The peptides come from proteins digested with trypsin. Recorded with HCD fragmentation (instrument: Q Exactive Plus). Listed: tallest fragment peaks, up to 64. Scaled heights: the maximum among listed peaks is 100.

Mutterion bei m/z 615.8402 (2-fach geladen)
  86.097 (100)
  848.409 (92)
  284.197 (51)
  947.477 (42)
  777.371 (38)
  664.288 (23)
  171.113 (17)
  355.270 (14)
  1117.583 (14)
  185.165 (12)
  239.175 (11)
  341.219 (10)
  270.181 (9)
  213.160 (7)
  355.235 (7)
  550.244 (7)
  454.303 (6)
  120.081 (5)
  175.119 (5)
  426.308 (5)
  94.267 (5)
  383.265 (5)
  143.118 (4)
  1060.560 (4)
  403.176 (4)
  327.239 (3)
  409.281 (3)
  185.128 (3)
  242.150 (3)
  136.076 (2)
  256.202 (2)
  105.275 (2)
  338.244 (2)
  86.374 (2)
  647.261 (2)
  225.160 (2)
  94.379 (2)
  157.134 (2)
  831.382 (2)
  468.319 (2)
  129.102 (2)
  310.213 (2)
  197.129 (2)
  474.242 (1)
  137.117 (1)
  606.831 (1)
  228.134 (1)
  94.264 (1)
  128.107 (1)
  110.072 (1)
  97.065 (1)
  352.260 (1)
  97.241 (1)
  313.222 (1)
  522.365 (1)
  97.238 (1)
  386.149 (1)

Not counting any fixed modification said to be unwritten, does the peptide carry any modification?
Yes. The peptide carries the following: N-ethylmaleimide on C9.

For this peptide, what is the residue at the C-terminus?
Arginine, written R.

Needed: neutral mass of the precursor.
Subtract 1.00728 from the m/z and multiply the result by 2: 1229.666 Da.

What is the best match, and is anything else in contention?
LGLVALNFC[Nethylmaleimide]R (prob. 99%)

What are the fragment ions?
imm. L/I at 86.097, imm. F at 120.081, a2 at 143.118, internal AL-CO at 157.134, b2 at 171.113, y1 at 175.119, internal AL at 185.128, internal LV-CO at 185.165, internal LV at 213.160, internal LN at 228.134, a3 at 256.202, internal GLV at 270.181, b3 at 284.197, internal GLVA at 341.219, a4 at 355.270, b4 at 383.265, y2-NH3 at 386.149, y2 at 403.176, a5 at 426.308, b5 at 454.303, y7++ at 474.242, y3 at 550.244, p-H2O++ at 606.831, y4-NH3 at 647.261, y4 at 664.288, y5 at 777.371, y6-NH3 at 831.382, y6 at 848.409, y7 at 947.477, y8 at 1060.560, y9 at 1117.583

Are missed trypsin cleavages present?
Missed cleavages: none.

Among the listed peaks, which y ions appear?
y1, y2, y3, y4, y5, y6, y7, y8 and y9.

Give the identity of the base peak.
m/z 86.097 represents imm. L/I, namely the immonium ion of leucine or isoleucine.

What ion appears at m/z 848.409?
The peak at m/z 848.409 is assigned to y6, which represents the last 6 residues (ALNFCR), charge 1+.